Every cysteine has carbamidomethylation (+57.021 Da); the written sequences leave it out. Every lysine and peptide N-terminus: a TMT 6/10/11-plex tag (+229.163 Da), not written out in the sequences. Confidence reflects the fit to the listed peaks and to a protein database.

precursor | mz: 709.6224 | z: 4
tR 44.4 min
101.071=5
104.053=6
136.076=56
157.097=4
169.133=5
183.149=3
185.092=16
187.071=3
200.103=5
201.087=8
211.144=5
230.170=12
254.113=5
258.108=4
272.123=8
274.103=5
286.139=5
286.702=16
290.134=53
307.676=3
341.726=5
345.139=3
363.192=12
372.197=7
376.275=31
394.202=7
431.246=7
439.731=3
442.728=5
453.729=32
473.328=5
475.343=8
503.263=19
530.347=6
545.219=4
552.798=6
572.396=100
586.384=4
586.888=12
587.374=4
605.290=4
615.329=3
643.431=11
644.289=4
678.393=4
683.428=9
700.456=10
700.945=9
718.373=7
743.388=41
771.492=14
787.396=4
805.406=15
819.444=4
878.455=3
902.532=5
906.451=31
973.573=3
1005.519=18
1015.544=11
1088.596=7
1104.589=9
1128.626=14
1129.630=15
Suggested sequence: NSPSQYVVSGEAEAVDAMAQPVK
Est. probability: 0.99
Theoretical neutral mass: 2834.4526 Da | Precursor error: +2.8 ppm | Intensity explained: 60% | Cleavages seen: 14 of 22 | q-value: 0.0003 | Precursor neutral mass: 2834.460 Da
Peak labels: 101.071 (imm(Q)), 104.053 (imm(M)), 136.076 (imm(Y)), 157.097 (int SP-CO), 185.092 (int SP), 187.071 (int GE), 200.103 (int AQ), 201.087 (int EA), 230.170 (intact tag), 254.113 (int SPS-H2O), 258.108 (int GEA), 272.123 (int SPS), 274.103 (int SGE), 286.139 (int AVD), 286.702 (y3^2), 345.139 (int SGEA), 376.275 (y1), 431.246 (b2), 475.343 (y2), 572.396 (y3), 615.329 (b4), 683.428 (y4-NH3), 700.456 (y4), 743.388 (b5), 771.492 (y5), 878.455 (a6), 902.532 (y6), 906.451 (b6), 973.573 (y7), 1005.519 (b7), 1088.596 (y8), 1104.589 (b8)

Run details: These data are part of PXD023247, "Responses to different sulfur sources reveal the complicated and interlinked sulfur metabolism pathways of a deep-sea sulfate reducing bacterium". Sample species: Oceanidesulfovibrio marinus. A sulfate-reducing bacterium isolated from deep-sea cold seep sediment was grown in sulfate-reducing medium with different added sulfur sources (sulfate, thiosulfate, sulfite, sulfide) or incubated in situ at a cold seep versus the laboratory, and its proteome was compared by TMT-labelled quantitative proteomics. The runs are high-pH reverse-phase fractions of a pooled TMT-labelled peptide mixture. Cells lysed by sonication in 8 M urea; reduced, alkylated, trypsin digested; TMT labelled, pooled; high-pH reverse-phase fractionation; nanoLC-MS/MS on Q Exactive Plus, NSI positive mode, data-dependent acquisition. Conditions of this sample: run type: fraction series; strain: CS1; material: cells. Protein cleavage by trypsin. Instrument: Q Exactive Plus (fragmentation by HCD).